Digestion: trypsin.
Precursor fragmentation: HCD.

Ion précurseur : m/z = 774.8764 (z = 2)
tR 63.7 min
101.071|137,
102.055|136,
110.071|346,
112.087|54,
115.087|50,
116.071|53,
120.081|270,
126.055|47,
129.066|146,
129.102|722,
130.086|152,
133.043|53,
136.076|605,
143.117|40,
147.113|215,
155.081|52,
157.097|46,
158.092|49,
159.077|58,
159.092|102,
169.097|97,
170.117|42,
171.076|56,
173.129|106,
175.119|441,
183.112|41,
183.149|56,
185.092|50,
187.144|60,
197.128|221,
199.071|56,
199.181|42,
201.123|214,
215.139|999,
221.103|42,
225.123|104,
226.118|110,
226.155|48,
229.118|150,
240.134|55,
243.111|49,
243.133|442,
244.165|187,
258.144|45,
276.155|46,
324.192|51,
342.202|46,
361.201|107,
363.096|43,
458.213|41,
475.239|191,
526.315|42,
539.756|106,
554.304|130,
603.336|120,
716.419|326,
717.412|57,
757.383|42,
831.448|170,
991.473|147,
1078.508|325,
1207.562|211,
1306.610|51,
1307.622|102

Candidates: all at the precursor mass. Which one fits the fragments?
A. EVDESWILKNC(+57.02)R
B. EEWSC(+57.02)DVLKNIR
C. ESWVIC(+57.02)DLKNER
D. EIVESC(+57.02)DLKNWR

D, that is, EIVESC(+57.02)DLKNWR. Matching b and y ions: 2 for A, 1 for B, 1 for C and 13 for D.

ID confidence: 0.99
Labelled peaks: a2 (215.14), b2 (243.13), y1 (175.12), y5 (716.42), y8 (1078.51), int. VE-CO (201.12), y9 (1207.56), y3 (475.24), y6 (831.45), int. VE (229.12), y7 (991.47), a1 (102.06), y4 (603.34), y2 (361.20), y8++ (539.76), b2-H2O (225.12), imm(W) (159.09), imm(R-NH3) (112.09), imm(C(cam)) (133.04), y10 (1306.61), b3-H2O (324.19), y1-NH3 (158.09), b3 (342.20), int. SC(+57.02)D (363.10), y3-NH3 (458.21)